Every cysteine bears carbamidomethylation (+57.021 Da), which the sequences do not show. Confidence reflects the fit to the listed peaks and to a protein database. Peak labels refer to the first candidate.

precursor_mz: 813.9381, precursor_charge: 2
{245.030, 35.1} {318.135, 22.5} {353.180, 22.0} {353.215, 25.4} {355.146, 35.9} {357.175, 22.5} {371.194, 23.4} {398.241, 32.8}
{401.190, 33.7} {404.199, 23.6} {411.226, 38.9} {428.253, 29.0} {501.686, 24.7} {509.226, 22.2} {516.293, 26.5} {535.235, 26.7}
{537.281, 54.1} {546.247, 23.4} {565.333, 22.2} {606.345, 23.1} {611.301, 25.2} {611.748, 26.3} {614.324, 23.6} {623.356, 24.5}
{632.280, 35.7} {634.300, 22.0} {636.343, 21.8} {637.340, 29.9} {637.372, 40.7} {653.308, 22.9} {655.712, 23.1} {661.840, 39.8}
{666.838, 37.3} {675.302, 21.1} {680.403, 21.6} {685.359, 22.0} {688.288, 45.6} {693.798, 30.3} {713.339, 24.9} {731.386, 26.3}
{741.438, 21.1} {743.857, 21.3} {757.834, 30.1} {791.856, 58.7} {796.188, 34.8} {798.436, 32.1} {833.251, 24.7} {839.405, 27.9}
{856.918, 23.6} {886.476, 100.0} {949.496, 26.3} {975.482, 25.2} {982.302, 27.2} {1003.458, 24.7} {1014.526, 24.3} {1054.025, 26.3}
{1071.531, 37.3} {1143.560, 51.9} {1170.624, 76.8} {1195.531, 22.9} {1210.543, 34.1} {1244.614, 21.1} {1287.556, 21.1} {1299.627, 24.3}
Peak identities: y5 (516.293); b8 (798.436); y9 (886.476); y10 (1014.526); y11 (1143.560); y12 (1244.614)
Assignment: VLGLTEQGVDVVQGGR
Estimated confidence: strong
Could also be: none close
Mods: none
Elemental formula: C69H119N21O24
Calculated monoisotopic mass: 1625.8737 Da
Precursor mass error: -7.4 ppm
Backbone bonds with an ion: 6 of 15
Protein match: Uncharacterized protein (CHLRE_14g617350v5, A0A2K3CXR5)
Organism: Chlamydomonas reinhardtii
Measured neutral mass: 1625.862 Da

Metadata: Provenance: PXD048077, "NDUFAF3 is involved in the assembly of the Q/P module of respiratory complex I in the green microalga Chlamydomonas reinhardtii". The sample is from Chlamydomonas reinhardtii. The sample: material: purified mitochondria; extract: immunoprecipitation eluate. The enzyme used for digestion was trypsin. The peptides were measured on Q Exactive.